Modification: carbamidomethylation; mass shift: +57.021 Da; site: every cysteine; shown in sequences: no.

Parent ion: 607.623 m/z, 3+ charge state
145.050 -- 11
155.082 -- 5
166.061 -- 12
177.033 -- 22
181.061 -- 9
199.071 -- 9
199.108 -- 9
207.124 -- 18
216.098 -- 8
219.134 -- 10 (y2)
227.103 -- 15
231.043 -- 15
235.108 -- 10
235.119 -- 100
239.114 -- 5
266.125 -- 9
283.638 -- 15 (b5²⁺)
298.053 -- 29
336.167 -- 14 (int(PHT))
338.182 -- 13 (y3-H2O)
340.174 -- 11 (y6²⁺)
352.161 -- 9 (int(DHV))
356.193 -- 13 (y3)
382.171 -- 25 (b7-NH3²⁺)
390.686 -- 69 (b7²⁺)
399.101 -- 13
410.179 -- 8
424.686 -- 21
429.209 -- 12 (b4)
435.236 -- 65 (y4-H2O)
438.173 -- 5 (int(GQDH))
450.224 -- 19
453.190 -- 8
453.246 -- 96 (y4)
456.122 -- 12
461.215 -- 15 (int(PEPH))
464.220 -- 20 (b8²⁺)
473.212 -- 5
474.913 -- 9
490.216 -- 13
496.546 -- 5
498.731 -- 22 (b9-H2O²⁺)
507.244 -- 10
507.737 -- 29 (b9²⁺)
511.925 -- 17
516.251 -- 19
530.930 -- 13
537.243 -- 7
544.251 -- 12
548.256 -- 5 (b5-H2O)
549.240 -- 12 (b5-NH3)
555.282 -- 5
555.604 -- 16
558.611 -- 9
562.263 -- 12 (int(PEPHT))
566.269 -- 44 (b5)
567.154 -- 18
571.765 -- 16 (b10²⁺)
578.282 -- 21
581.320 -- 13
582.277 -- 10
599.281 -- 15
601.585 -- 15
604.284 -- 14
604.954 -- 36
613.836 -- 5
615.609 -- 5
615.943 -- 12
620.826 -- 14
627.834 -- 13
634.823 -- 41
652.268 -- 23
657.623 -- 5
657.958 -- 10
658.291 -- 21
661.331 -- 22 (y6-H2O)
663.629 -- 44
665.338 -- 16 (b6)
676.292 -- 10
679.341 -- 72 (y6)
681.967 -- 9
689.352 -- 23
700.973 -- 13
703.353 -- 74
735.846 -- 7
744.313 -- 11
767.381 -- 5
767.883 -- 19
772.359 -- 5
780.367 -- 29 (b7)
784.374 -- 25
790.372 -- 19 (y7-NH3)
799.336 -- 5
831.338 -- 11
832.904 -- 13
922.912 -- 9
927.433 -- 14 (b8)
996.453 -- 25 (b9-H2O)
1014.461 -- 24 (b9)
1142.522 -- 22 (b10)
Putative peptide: KGQDHVDFSQPEPHTV (confident)
PTMs: none
Theoretical neutral mass: 1819.8489 Da
Cleavages seen: 10 of 15
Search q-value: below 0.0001
Species: Mus musculus
Measured neutral mass: 1819.847 Da
Order taken from the database: K1-D4, P11-E12, T15-V16

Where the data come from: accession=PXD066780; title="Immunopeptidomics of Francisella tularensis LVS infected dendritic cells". Protease treatment was omitted before the peptides were measured. MS instrument: Q Exactive.